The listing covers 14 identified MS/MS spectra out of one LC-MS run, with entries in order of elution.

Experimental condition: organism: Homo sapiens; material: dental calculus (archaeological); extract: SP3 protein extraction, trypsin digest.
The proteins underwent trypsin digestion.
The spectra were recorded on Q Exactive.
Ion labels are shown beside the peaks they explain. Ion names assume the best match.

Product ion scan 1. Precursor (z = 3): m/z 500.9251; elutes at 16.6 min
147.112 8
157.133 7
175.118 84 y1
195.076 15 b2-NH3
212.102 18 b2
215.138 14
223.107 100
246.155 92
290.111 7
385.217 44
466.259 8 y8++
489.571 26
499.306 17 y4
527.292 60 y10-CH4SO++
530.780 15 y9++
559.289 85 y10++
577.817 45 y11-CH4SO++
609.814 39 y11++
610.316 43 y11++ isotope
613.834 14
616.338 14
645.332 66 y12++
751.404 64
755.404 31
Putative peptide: NPATGEAM(+15.99)TIPARR [firm]
Explained intensity: 54% | Bond coverage: 7 of 13

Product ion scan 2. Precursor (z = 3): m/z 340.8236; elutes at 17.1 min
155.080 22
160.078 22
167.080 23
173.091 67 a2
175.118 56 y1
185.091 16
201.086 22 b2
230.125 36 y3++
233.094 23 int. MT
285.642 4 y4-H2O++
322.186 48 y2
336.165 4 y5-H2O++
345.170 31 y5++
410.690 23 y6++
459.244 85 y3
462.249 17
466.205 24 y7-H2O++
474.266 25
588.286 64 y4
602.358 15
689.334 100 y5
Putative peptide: AEMTEHFR [firm]
Explained intensity: 81% | Bond coverage: 6 of 7

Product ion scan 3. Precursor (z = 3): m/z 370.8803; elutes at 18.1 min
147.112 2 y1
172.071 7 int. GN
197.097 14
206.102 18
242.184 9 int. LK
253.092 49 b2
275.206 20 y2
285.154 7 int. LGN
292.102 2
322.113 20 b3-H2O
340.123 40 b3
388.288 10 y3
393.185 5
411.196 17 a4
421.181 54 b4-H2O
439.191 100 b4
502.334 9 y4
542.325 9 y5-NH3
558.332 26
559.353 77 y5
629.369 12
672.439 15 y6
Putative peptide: HDSVLGNLKK [firm]
Explained intensity: 85% | Bond coverage: 8 of 9

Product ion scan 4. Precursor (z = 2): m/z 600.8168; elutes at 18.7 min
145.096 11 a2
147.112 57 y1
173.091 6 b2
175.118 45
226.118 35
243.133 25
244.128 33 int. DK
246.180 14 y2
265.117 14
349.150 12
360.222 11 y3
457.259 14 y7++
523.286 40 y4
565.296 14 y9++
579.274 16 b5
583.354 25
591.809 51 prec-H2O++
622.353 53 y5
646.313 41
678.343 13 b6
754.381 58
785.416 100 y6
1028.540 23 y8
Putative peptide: ATDKYVYNVK [firm]
Explained intensity: 64% | Bond coverage: 9 of 9

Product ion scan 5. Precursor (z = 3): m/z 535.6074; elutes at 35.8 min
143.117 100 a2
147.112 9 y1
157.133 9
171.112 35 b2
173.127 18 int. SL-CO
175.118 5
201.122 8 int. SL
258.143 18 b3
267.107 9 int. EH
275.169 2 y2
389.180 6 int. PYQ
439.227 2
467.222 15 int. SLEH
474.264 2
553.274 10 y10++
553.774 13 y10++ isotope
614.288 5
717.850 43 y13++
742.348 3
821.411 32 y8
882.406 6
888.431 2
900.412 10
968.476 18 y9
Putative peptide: AVSLEHFGASAPYQK [firm]
Explained intensity: 88% | Bond coverage: 7 of 14

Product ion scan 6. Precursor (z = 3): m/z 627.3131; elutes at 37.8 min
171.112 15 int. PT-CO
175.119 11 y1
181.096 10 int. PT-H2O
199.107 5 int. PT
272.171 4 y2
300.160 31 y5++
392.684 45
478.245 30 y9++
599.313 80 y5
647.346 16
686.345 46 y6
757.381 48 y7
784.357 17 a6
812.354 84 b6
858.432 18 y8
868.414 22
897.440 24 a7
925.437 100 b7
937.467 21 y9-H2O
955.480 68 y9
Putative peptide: YDDRYVIPTASPETPR [firm]
Explained intensity: 88% | Bond coverage: 8 of 15

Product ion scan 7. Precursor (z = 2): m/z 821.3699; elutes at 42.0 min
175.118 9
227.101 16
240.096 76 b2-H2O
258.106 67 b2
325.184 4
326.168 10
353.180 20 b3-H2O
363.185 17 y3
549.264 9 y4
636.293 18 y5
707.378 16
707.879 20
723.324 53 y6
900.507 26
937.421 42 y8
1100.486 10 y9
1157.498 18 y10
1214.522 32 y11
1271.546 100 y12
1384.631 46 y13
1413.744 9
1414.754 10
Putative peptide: EQLGGGYDVSSWSEK [good]
Explained intensity: 81% | Bond coverage: 10 of 14

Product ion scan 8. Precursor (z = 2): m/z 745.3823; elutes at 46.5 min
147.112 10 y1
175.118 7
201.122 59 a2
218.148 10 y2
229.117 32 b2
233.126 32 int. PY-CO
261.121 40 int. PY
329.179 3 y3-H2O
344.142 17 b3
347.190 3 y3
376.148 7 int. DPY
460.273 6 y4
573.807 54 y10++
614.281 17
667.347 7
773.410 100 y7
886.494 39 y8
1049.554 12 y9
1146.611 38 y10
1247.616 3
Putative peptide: DLDPYIGQQIEAK [firm]
Explained intensity: 93% | Bond coverage: 9 of 12

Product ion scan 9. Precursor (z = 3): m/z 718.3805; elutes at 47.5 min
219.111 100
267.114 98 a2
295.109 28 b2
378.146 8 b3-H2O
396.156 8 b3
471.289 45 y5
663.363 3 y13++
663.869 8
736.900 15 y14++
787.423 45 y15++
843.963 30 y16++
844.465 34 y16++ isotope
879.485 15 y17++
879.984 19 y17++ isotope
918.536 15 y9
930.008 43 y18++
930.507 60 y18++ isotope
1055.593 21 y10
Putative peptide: YMTALTFGNVHGVYKPGAVK [good]
Explained intensity: 82% | Bond coverage: 9 of 19

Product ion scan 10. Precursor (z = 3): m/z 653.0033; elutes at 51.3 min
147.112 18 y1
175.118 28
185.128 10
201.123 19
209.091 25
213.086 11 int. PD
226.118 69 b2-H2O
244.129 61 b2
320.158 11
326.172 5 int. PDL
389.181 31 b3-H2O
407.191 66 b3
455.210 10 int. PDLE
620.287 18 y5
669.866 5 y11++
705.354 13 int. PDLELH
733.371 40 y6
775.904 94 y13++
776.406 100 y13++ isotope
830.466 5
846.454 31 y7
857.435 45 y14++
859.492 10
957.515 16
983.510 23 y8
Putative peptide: DKYPDLELHIIEDQTK [firm]
Explained intensity: 84% | Bond coverage: 8 of 15

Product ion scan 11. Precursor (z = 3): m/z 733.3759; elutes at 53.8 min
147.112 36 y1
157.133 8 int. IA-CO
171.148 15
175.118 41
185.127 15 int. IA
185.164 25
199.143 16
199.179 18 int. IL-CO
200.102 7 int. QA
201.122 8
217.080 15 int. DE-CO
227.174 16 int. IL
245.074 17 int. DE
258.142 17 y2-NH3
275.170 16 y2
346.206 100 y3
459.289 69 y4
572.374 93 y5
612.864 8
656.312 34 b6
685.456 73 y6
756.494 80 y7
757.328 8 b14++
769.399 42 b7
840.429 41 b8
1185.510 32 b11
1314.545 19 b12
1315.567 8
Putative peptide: SGNIHFIADDDEQAILIAQK [firm]
Explained intensity: 86% | Bond coverage: 12 of 19

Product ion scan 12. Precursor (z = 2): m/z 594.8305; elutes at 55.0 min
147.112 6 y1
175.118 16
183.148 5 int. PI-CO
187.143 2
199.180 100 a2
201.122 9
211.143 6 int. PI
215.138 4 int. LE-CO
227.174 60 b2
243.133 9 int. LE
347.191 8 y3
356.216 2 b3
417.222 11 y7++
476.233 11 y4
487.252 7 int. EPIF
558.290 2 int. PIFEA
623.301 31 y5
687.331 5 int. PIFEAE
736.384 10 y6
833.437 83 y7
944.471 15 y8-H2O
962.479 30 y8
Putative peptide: LLEPIFEAEK [firm]
Explained intensity: 94% | Bond coverage: 7 of 9

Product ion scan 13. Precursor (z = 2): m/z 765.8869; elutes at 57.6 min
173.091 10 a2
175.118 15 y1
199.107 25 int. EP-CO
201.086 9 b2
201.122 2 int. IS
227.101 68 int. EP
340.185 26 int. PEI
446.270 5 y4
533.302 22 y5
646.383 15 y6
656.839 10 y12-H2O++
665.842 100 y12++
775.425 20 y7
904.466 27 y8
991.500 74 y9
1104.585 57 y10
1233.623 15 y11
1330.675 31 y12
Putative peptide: AEPEISEELSSALR [firm]
Explained intensity: 100% | Bond coverage: 10 of 13

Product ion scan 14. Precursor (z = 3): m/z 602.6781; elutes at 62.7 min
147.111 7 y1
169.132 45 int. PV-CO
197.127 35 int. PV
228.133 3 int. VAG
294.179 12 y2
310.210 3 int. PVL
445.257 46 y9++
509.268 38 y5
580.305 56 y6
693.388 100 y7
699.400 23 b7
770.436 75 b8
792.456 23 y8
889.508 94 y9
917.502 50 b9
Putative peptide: KLTVAGEAFPVLAGSAFK [firm]
Explained intensity: 100% | Bond coverage: 9 of 17